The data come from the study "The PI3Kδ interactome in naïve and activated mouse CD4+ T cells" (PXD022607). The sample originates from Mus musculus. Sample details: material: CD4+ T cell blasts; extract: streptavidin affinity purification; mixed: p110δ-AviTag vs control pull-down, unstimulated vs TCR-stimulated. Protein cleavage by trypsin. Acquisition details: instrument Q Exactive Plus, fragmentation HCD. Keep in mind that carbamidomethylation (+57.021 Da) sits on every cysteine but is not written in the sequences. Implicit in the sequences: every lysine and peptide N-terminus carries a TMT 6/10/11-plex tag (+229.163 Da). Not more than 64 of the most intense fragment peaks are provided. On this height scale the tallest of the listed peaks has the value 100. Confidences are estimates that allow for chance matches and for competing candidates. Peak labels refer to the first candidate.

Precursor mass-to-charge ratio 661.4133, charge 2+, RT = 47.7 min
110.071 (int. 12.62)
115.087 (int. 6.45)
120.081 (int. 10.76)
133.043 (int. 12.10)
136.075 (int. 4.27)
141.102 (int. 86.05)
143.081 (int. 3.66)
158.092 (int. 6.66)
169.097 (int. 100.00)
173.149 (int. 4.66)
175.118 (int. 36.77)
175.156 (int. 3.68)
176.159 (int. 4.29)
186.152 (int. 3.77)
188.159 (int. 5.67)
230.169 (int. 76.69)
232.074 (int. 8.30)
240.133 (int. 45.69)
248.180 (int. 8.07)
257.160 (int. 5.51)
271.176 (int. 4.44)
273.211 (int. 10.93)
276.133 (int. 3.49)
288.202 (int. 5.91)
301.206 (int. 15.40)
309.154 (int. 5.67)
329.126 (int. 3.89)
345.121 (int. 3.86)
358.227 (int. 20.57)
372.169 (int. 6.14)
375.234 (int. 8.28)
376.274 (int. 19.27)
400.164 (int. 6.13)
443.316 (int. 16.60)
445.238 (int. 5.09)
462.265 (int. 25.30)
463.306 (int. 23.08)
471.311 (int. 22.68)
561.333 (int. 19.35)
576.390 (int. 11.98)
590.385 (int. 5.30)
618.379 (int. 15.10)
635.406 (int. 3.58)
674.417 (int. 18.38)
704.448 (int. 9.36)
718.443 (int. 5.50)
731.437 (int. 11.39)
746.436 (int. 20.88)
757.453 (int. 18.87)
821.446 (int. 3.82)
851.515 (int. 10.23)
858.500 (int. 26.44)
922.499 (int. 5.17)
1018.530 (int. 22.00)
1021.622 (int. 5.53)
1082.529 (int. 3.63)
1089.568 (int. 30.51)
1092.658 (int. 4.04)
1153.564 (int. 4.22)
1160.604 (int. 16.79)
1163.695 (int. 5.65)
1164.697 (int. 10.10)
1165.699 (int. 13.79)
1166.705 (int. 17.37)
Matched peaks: y1 (376.274) | y2 (463.306) | y3 (576.390) | y4 (704.448) | y5 (851.515) | y7 (1021.622) | b1 (301.206) | b2 (358.227) | b3 (471.311) | b4 (618.379) | b5 (746.436) | a1 (273.211) | a3 (443.316) | a4 (590.385) | a5 (718.443) | F immonium (120.081) | tag ion (230.169)
Suggested sequence: AGLFQISK (confidence 99%)
Chemical formula: C56[13C]8H106N12[15N]2O15
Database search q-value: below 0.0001
Source protein: Synaptotagmin-like protein 2 (Sytl2, Q99N50)
Position in protein: 186-193
Order taken from the database: none